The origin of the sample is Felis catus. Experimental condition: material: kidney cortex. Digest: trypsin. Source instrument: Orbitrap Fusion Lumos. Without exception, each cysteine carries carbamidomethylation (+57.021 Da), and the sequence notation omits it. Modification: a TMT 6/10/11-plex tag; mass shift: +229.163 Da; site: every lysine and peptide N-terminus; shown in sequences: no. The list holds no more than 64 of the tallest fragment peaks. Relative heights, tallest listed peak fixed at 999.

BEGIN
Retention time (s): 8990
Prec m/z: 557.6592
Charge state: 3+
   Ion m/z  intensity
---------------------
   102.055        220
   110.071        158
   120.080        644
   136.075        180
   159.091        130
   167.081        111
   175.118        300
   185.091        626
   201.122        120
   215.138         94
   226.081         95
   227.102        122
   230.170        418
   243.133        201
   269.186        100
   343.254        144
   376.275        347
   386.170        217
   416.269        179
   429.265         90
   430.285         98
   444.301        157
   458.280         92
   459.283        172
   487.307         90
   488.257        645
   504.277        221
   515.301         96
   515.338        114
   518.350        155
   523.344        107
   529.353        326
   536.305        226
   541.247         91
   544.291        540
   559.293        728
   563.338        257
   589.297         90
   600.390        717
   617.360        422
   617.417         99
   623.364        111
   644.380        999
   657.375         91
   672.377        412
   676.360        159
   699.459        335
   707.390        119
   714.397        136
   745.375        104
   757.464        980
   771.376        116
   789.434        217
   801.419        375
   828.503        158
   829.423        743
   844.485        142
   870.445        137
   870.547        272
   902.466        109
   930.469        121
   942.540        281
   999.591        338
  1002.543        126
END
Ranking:
* LTAEILELAGNAAR (99%)
Chemical formula: C70[13C]4H128N19[15N]O23 | Precursor mass error: -0.5 ppm | Share of listed intensity explained: 37% | Observed mass: 1669.956 Da | Peptide ends: one end was not made by the enzyme
Labelled peaks: E immonium (102.055), y1 (175.118), tag ion (230.170), b1 (343.254), b2 (444.301), y5 (488.257), b3 (515.338), y6 (559.293), b4 (644.380), y7 (672.377), b5 (757.464), y8 (801.419), b6 (870.547), b7 (999.591)